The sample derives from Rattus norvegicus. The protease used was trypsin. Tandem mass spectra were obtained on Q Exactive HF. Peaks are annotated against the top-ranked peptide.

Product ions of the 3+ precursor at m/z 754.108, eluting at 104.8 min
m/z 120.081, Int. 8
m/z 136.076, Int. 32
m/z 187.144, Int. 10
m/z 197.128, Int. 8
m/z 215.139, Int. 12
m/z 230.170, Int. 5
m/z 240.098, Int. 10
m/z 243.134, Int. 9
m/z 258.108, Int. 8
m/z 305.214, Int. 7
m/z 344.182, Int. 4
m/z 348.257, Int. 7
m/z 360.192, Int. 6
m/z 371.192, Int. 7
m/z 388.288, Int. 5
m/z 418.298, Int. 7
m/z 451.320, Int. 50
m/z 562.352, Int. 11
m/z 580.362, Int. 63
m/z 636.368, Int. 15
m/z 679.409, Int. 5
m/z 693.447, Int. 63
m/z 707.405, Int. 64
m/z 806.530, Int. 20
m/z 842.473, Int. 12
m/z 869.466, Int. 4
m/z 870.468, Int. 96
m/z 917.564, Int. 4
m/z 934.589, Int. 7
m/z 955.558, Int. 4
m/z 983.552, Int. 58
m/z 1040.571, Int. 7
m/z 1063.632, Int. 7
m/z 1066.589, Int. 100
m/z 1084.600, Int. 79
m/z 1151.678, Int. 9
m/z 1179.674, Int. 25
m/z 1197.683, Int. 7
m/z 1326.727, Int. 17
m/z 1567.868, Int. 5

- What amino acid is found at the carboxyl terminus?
  Lysine, written K.

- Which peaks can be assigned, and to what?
  136.076: Y immonium
187.144: internal LT-CO
197.128: internal LT-H2O
215.139: internal LT
240.098: internal EQ-H2O
243.134: internal IE
258.108: internal EQ
305.214: whole tag
344.182: internal TIE
371.192: internal IEQ
418.298: b1
451.320: y1
562.352: y2-H2O
580.362: y2
636.368: b2
679.409: a3
693.447: y3
707.405: b3
806.530: y4
842.473: a4
870.468: b4
917.564: y5-NH3
934.589: y5
955.558: a5
983.552: b5
1063.632: y6
1066.589: b6-H2O
1084.600: b6
1179.674: b7-H2O
1197.683: b7
1326.727: b8
1567.868: b10

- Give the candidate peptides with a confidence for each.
  [TMTpro]-LW[Dioxidation]AYLTIEQLLEK[TMTpro] 0.90

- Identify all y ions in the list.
  y1, y2, y3, y4, y5 and y6.

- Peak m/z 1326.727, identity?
  Ion: b8. m/z: 1326.727. Corresponds to the first 8 residues (LWAYLTIE), charge 1+.